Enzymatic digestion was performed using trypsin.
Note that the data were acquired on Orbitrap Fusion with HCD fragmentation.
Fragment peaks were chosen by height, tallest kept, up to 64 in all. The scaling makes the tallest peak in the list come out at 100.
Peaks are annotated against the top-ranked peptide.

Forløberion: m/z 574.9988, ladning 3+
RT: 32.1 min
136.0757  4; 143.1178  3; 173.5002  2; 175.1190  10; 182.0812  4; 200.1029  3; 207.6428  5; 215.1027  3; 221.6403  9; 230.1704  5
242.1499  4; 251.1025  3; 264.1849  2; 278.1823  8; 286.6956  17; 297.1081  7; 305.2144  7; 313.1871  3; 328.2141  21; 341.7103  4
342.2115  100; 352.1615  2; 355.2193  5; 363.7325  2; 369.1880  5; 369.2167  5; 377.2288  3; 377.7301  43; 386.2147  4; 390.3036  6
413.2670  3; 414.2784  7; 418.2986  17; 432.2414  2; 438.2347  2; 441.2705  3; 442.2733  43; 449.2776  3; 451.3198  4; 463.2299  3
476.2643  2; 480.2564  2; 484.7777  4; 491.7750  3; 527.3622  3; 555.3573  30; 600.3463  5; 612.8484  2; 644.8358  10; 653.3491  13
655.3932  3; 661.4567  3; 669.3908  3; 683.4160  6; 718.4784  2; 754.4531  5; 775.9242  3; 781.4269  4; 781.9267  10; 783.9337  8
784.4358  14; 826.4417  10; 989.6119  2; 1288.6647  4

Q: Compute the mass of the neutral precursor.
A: Taking the proton mass 1.00728 off the m/z and then multiplying by 3 gives 1721.975 Da.

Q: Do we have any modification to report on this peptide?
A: Modified: yes (a TMTpro tag on the N-terminus).

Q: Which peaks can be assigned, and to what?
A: 175.1190 y1, 305.2144 whole tag, 369.1880 y3-NH3, 386.2147 y3, 390.3036 a1, 418.2986 b1, 449.2776 b5^2+, 491.7750 y8^2+, 600.3463 y5, 612.8484 b8^2+, 644.8358 y11-NH3^2+, 653.3491 y11^2+, 669.3908 b9^2+, 826.4417 y7, 1288.6647 y11-NH3

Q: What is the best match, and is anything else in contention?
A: {"[TMTpro]-IPPERPETLPNR": "high, 99%"}

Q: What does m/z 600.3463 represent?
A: m/z 600.3463 is due to y5, that is, the last 5 residues (TLPNR), charge 1+.